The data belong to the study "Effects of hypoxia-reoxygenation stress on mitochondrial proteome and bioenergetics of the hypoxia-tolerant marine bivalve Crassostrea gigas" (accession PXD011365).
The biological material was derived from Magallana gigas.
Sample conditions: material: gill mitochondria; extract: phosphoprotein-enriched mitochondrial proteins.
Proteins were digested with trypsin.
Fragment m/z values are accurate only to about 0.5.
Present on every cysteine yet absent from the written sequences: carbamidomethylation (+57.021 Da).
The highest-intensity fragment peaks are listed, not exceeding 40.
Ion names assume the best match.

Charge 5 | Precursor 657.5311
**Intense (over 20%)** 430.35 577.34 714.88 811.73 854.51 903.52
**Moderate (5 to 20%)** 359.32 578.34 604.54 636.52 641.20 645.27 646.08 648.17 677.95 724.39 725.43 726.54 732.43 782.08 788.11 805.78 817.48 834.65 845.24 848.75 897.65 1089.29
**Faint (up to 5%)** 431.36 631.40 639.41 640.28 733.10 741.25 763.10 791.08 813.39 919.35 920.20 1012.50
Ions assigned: 903.52 b24+++, 811.73 b22+++, 430.35 y4+, 577.34 y5+, 732.43 b12++, 724.39 y6+, 788.11 b21+++, 726.54 b19+++, 725.43 y6+ isotope, 1089.29 b19++, 359.32 y3+, 578.34 y5+ isotope, 431.36 y4+ isotope, 639.41 y12++
Best match: LYELESLKKEDDTAAYHGLPSAQFFASPR
P(correct): 0.90
Mods: none
Theoretical neutral mass: 3282.6197 Da
Intensity explained: 43%
Bond coverage: 9 of 28
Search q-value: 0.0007
From protein: Vesicular integral-membrane protein VIP36 (CGI_10007093, K1P8G6)
Neutral mass: 3282.619 Da
Order not fixed by the main ion series: L1-D12, T13-H17, G18-L19, P20-S21, S27-R29